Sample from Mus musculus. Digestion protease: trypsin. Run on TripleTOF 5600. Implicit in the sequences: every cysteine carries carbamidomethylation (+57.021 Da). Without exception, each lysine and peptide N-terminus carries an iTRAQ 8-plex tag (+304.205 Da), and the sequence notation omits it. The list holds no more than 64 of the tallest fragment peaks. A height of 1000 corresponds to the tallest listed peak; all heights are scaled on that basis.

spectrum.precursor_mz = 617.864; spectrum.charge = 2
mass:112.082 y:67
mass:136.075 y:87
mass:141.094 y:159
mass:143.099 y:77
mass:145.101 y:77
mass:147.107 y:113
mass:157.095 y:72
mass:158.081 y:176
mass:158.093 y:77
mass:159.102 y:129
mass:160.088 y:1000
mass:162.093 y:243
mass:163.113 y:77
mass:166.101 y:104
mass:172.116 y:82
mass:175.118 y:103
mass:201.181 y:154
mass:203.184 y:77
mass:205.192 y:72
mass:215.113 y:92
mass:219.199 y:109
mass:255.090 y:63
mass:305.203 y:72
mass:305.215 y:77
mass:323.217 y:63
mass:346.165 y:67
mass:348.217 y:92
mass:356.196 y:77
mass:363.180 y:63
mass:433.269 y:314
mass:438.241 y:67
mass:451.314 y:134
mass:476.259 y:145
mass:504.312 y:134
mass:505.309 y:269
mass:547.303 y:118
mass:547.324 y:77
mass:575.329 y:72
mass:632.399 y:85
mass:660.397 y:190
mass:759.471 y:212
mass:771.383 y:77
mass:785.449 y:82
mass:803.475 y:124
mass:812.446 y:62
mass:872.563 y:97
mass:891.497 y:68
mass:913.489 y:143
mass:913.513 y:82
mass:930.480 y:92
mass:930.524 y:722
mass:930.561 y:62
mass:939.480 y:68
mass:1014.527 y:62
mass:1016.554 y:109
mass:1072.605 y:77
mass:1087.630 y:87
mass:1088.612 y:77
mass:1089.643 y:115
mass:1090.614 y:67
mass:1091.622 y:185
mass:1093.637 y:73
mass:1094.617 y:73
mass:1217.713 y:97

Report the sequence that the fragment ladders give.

The precursor's neutral mass is 1233.713 Da, given m/z 617.864 and charge 2+.

The y-ion series, read from the C-terminus, with a start of 19.018 (water plus a proton):
y1 175.118: +156.100 = R
y3 363.180: +188.062 = maybe G + M, or S + T; order not shown
y4 476.259: +113.079 = L/I
y5 575.329: +99.070 = V
Subtracting the last y ion from MH+: 659.39 = a stretch of undetermined residues

b ions read from the N-terminal end; the starting point is a proton (1.007):
b1 433.269: +432.262 = Q with the terminal +304.21
b2 547.324: +114.055 = N
b3 660.397: +113.073 = L/I
b4 759.471: +99.074 = V
b5 872.563: +113.092 = L/I
Gap from the last b ion to MH+ - H2O: 344.15 = a stretch of undetermined residues

Partial sequence: QNLVL[188.062]R. Each L may be isoleucine.

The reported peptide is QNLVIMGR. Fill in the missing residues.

188.062 Da is MG, whose residues add up to 188.062.
Whole peptide: calculated 1233.717 Da, measured 1233.713.

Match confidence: 99%
Ion assignments: y1 +R (175.118); y3 +MG (363.180); y4 +I (476.259); y5 +V (575.329); b1 +Q (433.269); b2 +N (547.324); b3 +L (660.397); b4 +V (759.471); b5 +I (872.563); y1-17 (158.093); y2-17 (215.113); y7-17 (785.449); a3 (632.399)